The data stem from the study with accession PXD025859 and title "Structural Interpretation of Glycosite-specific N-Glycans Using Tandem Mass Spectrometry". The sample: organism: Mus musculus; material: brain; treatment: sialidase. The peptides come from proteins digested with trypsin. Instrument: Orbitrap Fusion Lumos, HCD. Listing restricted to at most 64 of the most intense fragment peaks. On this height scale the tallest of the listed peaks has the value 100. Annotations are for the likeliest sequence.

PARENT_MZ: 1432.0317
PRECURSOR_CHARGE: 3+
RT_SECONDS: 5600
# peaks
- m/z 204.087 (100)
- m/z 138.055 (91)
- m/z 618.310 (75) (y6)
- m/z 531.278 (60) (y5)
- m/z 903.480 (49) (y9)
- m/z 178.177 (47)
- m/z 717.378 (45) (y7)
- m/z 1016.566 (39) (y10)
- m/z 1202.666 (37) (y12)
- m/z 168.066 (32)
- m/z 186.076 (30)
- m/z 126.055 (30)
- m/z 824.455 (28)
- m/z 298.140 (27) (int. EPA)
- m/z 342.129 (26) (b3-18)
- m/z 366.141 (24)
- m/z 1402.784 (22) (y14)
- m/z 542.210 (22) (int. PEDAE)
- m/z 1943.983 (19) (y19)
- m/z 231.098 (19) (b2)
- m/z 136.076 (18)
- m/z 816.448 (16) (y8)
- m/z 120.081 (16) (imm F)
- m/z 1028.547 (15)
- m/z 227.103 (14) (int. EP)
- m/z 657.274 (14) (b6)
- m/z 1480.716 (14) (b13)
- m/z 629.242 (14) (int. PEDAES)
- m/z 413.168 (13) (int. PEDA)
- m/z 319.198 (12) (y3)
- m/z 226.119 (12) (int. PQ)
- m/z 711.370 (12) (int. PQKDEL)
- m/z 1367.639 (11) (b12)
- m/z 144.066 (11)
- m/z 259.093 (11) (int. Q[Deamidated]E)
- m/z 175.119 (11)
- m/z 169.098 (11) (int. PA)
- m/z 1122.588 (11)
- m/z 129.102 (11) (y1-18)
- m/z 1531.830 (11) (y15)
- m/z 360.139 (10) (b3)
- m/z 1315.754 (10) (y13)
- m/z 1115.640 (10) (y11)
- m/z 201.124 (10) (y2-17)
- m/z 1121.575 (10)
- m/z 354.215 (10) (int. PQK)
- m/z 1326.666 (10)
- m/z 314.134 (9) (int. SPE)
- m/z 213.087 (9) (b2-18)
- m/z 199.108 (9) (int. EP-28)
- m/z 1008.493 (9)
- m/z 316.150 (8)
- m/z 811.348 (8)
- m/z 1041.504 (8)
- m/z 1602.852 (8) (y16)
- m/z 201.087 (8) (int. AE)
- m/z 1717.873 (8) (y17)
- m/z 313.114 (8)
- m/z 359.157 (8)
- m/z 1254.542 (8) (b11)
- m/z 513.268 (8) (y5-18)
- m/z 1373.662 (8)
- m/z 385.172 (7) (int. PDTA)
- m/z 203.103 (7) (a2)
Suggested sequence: TQ[Deamidated]EPAEPQKDELLGFTDQSFSPEDAESLSVLSVVSPDTAK with an M+1 precursor
How sure: 0.90
Intensity explained: 59% | Backbone bonds with an ion: 21 of 39 | Organism: Mus musculus